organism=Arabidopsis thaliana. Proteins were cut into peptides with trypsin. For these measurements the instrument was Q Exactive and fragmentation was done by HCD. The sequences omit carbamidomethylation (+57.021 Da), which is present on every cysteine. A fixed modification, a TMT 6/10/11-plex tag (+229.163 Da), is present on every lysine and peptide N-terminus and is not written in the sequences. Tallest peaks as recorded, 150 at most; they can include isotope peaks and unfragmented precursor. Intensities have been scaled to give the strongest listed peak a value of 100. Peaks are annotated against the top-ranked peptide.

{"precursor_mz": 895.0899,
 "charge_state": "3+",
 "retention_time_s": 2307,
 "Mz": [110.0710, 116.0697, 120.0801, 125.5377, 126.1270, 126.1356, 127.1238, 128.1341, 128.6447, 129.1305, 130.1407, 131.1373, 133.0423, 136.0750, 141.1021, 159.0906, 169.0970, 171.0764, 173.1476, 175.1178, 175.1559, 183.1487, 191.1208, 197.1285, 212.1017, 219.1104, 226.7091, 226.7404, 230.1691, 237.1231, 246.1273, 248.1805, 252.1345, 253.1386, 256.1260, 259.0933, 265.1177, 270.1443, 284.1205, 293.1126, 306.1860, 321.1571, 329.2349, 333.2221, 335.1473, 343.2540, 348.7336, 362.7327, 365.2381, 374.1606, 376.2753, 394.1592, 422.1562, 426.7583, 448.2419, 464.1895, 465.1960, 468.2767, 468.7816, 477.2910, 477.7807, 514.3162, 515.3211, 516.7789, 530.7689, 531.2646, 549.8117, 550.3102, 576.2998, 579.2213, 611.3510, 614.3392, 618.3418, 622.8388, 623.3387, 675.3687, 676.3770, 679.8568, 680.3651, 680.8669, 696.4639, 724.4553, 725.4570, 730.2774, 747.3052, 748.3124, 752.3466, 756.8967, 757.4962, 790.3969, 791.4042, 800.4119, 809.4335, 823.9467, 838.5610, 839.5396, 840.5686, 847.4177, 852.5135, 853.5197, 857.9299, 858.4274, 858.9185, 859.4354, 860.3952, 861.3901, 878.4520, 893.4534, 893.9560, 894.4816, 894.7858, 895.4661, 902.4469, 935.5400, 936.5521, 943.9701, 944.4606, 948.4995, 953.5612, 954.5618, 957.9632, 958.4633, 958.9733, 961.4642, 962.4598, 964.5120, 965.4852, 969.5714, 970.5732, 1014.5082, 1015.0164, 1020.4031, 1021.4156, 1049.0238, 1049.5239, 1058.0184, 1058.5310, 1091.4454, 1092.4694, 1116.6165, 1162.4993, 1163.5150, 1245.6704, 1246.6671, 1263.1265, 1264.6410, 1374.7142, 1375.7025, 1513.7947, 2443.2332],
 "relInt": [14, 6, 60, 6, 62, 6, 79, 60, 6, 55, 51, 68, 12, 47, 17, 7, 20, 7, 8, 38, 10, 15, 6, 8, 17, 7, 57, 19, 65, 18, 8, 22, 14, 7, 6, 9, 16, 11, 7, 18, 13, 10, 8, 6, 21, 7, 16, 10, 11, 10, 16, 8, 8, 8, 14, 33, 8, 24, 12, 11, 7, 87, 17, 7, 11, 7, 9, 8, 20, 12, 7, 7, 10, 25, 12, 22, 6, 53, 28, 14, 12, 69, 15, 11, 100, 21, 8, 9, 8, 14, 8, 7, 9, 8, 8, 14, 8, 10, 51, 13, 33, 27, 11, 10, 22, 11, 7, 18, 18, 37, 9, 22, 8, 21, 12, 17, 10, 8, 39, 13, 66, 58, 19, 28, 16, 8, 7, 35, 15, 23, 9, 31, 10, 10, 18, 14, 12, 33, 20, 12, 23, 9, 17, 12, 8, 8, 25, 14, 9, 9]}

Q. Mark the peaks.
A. {"175.1178": "y1 +R", "335.1473": "y2 +C", "464.1895": "y3 +E", "579.2213": "y4 +D", "747.3052": "y6 +PA", "374.1606": "y6^2+", "860.3952": "y7 +L", "1020.4031": "y8 +C", "1091.4454": "y9 +A", "1162.4993": "y10 +A", "329.2349": "b1 +V", "514.3162": "b3 +GQ", "724.4553": "b5 +PI", "852.5135": "b6 +Q", "953.5612": "b7 +T", "1116.6165": "b8 +Y", "1245.6704": "b9 +E", "1374.7142": "b10 +E", "730.2774": "y6-17", "935.5400": "b7-18", "696.4639": "a5", "284.1205": "internal-PAD", "394.1592": "internal-TYE", "422.1562": "internal-YEE", "120.0801": "immonium F", "133.0423": "immonium C(cam)", "136.0750": "immonium Y", "230.1691": "whole tag", "126.1270": "reporter ion", "126.1356": "reporter ion", "127.1238": "reporter ion", "128.1341": "reporter ion", "129.1305": "reporter ion", "130.1407": "reporter ion", "131.1373": "reporter ion", "465.1960": "y3 isotope", "515.3211": "b3 isotope", "725.4570": "b5 isotope", "748.3124": "y6 isotope", "853.5197": "b6 isotope", "861.3901": "y7 isotope", "936.5521": "b7-18 isotope", "954.5618": "b7 isotope", "1021.4156": "y8 isotope", "1163.5150": "y10 isotope", "1246.6671": "b9 isotope", "1375.7025": "b10 isotope"}

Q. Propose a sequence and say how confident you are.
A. VGQPIQTYEEFAACLPADECR
Probability: 0.99
Alternatives: none in contention

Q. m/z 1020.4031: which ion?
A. m/z 1020.4031 represents y8, namely the last 8 residues (CLPADECR), charge 1+.

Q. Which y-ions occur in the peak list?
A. y1, y2, y3, y4, y6, y7, y8, y9 and y10.

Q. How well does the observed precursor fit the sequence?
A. Since the calculated m/z is 895.0946, the error works out to -5.3 ppm.

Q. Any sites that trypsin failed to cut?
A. Missed cleavages: none.